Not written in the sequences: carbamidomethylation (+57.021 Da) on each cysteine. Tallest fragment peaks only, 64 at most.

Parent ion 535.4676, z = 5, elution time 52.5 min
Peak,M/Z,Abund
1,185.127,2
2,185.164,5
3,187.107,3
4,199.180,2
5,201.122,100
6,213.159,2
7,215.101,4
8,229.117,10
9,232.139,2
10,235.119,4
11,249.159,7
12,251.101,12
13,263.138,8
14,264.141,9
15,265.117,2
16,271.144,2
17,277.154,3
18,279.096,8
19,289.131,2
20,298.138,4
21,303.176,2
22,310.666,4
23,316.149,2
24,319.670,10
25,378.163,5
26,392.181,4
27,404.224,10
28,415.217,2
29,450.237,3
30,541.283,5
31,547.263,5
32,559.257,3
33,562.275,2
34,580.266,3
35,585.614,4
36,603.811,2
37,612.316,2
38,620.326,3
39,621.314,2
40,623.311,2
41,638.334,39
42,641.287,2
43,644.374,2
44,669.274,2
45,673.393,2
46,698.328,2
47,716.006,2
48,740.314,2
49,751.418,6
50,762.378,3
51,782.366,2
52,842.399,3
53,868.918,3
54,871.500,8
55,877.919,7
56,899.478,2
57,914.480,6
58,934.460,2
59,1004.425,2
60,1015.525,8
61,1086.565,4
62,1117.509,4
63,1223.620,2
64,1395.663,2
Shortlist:
#1 DISLVDYIACKGDHATYLPHTAGR 99%
Share of listed intensity explained: 82%
Bond coverage: 18 of 23
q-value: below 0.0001
Source protein: Small ribosomal subunit protein uS7 domain-containing protein (PHATRDRAFT_29097, B7G544)
Location: 53-76
Organism: Phaeodactylum tricornutum
Neutral mass: 2672.302 Da
Residues the ladder does not order: D1-I2, L4-V5, D6-Y7, G12-D13, G23-R24
Peak identities:
m/z 201.122: a2
m/z 638.334: y6
m/z 251.101: DY-CO internal
m/z 404.224: y4
m/z 229.117: b2
m/z 319.670: y6++
m/z 1015.525: y9
m/z 279.096: DY internal
m/z 249.159: YI-CO internal
m/z 877.919: y16++
m/z 914.480: y8
m/z 751.418: y7
m/z 185.164: LV-CO internal
m/z 378.163: VDY internal
m/z 541.283: y5
m/z 215.101: VD internal
m/z 585.614: y16+++
m/z 235.119: PH internal
m/z 1086.565: y10
m/z 298.138: b3-H2O
m/z 310.666: y6-H2O++
m/z 392.181: DYI internal
m/z 842.399: y15++
m/z 620.326: y6-H2O
m/z 762.378: y14++
m/z 187.107: VD-CO internal
m/z 277.154: YI internal
m/z 868.918: y16-H2O++
m/z 934.460: y17++
m/z 213.159: LV internal
m/z 232.139: y2
m/z 623.311: y17+++
m/z 1395.663: y13
m/z 612.316: y11++
m/z 716.006: y19+++
m/z 271.144: y5++
m/z 316.149: b3
m/z 265.117: TY internal
m/z 415.217: SLVD internal
m/z 303.176: y3
m/z 289.131: CK internal
m/z 1223.620: y11
m/z 185.127: IA internal

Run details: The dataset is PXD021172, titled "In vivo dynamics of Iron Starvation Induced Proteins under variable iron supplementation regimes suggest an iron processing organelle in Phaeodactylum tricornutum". The sample was taken from Phaeodactylum tricornutum. Sample details: material: cells. The proteins were cleaved with trypsin. Mass spectrometer: Q Exactive Plus.